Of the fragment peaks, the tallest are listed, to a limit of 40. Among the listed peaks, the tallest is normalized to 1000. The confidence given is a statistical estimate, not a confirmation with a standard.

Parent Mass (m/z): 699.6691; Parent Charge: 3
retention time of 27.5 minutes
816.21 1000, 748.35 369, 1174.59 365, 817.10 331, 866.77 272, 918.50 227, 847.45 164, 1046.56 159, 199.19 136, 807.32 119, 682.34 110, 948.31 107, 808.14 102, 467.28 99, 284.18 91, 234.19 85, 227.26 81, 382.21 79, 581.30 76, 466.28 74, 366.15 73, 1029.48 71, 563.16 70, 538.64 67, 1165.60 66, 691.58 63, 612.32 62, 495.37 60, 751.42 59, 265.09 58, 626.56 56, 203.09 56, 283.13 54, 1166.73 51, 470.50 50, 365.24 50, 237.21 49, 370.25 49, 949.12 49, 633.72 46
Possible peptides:
1. SDYTPSRPVTNQGIDTMSK (confidence 99%)
Theoretical neutral mass: 2095.9844 Da
Matched intensity: 40%
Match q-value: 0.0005
Precursor neutral mass: 2095.985 Da
Fragment matches:
816.21 y15^2+
866.77 y16^2+ or b16^2+
807.32 b7
948.31 y17^2+
467.28 b4
234.19 y2
581.30 y5
466.28 y4
366.15 b3
751.42 y7
203.09 b2
365.24 y3

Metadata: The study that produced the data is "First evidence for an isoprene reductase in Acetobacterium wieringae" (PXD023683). Experimental condition: organism: enrichment culture (Acetobacterium wieringae and Comamonas sp.); material: cells; medium: H2/bicarbonate minimal medium; treatment: isoprene; time: 10 days. The proteins had been digested by trypsin. Measured on Orbitrap Fusion Lumos (HCD). Fragments were measured at unit resolution, so match them within 0.5 m/z.